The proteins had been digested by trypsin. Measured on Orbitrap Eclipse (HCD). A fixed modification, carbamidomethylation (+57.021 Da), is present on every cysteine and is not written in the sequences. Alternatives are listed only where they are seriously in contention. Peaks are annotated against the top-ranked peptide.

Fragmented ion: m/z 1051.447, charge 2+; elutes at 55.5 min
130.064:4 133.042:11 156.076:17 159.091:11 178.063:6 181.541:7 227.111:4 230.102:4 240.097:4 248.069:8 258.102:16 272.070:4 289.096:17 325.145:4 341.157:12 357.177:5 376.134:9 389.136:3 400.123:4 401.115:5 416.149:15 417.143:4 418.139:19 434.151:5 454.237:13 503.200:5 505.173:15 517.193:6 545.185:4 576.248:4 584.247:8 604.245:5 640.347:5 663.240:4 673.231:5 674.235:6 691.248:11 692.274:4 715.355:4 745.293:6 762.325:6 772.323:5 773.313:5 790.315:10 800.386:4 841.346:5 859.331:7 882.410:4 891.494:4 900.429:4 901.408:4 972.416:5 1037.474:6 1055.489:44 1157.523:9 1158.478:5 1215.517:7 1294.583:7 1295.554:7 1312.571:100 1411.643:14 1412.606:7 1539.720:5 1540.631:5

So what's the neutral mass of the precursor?
(m/z − 1.00728) × 2 = 2100.879 Da.

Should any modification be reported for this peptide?
Nope.

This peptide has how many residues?
Length: 19 residues.

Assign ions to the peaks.
133.042 is imm(C(cam)); 156.076 is y1; 159.091 is imm(W); 227.111 is y2; 248.069 is int(SC); 289.096 is int(CQ); 341.157 is y4; 357.177 is int(QEV); 418.139 is int(CQE); 434.151 is b3; 454.237 is y5; 545.185 is b4-NH3; 640.347 is y7; 673.231 is b5-H2O; 674.235 is b5-NH3; 691.248 is b5; 762.325 is a6; 790.315 is b6; 901.408 is y9; 1037.474 is y11-H2O; 1055.489 is y11; 1215.517 is y12; 1294.583 is y13-H2O; 1312.571 is y13; 1411.643 is y14

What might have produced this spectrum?
WSCQEVPCPGTCSVLGGAH (prob. 99%)

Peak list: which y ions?
y1, y2, y4, y5, y7, y9, y11, y12, y13 and y14.